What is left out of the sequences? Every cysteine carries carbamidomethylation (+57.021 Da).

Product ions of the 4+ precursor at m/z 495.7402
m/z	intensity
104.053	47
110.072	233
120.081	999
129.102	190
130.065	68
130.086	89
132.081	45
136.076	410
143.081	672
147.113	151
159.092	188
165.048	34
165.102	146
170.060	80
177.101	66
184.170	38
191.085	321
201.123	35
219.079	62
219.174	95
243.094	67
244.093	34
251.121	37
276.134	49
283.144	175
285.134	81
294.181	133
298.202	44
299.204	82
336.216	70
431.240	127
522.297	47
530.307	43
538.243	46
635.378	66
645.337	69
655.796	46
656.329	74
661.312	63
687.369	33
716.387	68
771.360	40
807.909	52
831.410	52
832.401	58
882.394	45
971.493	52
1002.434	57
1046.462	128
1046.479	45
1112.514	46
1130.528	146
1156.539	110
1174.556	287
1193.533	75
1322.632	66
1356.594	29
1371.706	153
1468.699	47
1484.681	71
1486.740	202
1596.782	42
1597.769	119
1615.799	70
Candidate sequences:
  SMFQDVRDAVDWVHFK	99%
Modified residues: none
Chemical formula: C90H130N24O25S
Theoretical neutral mass: 1978.9360 Da
Precursor mass error: -2.2 ppm
Share of listed intensity explained: 47%
Bonds covered: 10 of 15
Precursor neutral mass: 1978.932 Da
Order taken from the database: S1-M2, V6-V10
Fragment assignments:
- 104.05: imm M
- 110.07: imm H
- 120.08: imm F
- 129.10: y1-18
- 130.09: y1-17
- 147.11: y1
- 159.09: imm W
- 191.09: a2
- 219.08: b2
- 244.09: QD internal
- 276.13: FQ internal
- 285.13: HF internal
- 294.18: y2
- 431.24: y3
- 530.31: y4
- 538.24: DWVH internal
- 716.39: y5
- 807.91: y13^2
- 831.41: y6
- 1371.71: y11
- 1486.74: y12
- 1596.78: y13-18
- 1597.77: y13-17

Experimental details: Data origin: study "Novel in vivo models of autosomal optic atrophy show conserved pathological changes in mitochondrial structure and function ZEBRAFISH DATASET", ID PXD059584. The sample was sourced from Danio rerio. The proteins underwent trypsin digestion. These spectra were measured on Q Exactive. Where isotope peaks gave a fragment's charge, it was converted to its singly charged m/z.